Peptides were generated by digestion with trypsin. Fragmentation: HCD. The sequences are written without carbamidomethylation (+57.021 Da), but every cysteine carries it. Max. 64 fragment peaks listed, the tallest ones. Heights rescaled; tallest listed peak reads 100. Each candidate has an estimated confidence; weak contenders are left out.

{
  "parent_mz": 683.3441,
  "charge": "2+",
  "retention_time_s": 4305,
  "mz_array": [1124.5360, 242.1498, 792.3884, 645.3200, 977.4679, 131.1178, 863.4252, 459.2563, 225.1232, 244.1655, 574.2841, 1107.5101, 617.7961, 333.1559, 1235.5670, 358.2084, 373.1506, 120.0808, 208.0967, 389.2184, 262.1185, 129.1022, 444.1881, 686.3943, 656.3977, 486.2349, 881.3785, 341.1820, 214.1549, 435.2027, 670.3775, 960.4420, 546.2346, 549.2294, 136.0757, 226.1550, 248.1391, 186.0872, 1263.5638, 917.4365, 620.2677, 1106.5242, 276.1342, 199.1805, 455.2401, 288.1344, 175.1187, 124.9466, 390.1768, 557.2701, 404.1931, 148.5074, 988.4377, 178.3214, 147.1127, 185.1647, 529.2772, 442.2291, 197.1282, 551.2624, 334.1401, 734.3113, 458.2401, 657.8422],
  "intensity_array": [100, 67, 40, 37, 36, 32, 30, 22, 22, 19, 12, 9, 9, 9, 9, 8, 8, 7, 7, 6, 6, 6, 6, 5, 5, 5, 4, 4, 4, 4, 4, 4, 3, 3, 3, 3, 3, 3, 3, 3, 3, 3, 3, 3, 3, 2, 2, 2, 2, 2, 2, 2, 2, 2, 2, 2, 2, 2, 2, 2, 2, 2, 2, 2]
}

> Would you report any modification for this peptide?
None.

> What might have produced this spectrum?
LQFNAFADTNPK
Estimated probability: 0.99

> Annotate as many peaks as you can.
F immonium at 120.0808; y1-H2O+ at 129.1022; y1+ at 147.1127; internal NA at 186.0872; a2+ at 214.1549; b2-NH3+ at 225.1232; y2-H2O+ at 226.1550; b2+ at 242.1498; y2+ at 244.1655; internal QF-CO at 248.1391; internal FN at 262.1185; internal QF at 276.1342; internal FNA at 333.1559; internal FAD at 334.1401; y3-NH3+ at 341.1820; y3+ at 358.2084; b3+ at 389.2184; internal QFN at 390.1768; internal NAFA at 404.1931; y4-NH3+ at 442.2291; y4+ at 459.2563; b4-NH3+ at 486.2349; b5-NH3+ at 557.2701; y5+ at 574.2841; y11-H2O++ at 617.7961; y6+ at 645.3200; y8+ at 863.4252; y9-NH3+ at 960.4420; y9+ at 977.4679; y10-H2O+ at 1106.5242; y10-NH3+ at 1107.5101; y10+ at 1124.5360; y11-NH3+ at 1235.5670